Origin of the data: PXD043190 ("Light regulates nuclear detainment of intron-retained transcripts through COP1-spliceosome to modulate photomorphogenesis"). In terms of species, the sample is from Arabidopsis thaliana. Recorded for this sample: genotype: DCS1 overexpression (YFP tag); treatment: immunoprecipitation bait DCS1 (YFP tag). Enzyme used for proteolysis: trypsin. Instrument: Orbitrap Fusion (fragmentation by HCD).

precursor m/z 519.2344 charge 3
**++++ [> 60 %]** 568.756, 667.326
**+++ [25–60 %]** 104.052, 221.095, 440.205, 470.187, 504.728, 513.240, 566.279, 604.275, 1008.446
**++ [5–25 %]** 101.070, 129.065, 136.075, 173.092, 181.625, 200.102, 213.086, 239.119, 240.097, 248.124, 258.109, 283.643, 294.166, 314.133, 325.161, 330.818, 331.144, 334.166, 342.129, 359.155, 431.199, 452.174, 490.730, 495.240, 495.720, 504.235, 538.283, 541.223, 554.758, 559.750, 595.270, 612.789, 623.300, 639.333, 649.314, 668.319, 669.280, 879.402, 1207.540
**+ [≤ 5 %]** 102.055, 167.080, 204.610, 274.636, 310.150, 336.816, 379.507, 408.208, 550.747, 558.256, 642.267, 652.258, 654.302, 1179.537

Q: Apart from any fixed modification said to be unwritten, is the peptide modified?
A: Negative.

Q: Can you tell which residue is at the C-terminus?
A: Alanine, i.e. A.

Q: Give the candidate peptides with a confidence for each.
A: RHNSATPDEQAQMA
Est. probability: 99%
Competing matches: none found

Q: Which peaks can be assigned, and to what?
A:
Q immonium	101.070
E immonium	102.055
M immonium	104.052
internal AT	173.092
internal QA	200.102
b3++	204.610
internal PD	213.086
y2	221.095
b4-H2O++	239.119
internal EQ-H2O	240.097
b4++	248.124
internal EQ	258.109
b5-H2O++	274.636
b5++	283.643
b2	294.166
internal TPD	314.133
b6-H2O++	325.161
y3-H2O	331.144
b6++	334.166
internal PDE	342.129
b3	408.208
b8-H2O++	431.199
b8++	440.205
internal PDEQ	470.187
b4	495.240
b9-H2O++	495.720
b9++	504.728
a5	538.283
internal PDEQA	541.223
b10-H2O++	559.750
b5	566.279
b10++	568.756
b11-H2O++	595.270
b11++	604.275
a6	639.333
b6-H2O	649.314
b6	667.326
internal PDEQAQ	669.280
b8	879.402
b9	1008.446
b11	1207.540

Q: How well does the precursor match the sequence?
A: Referenced to the computed m/z of 519.2354, the error is -2.0 ppm.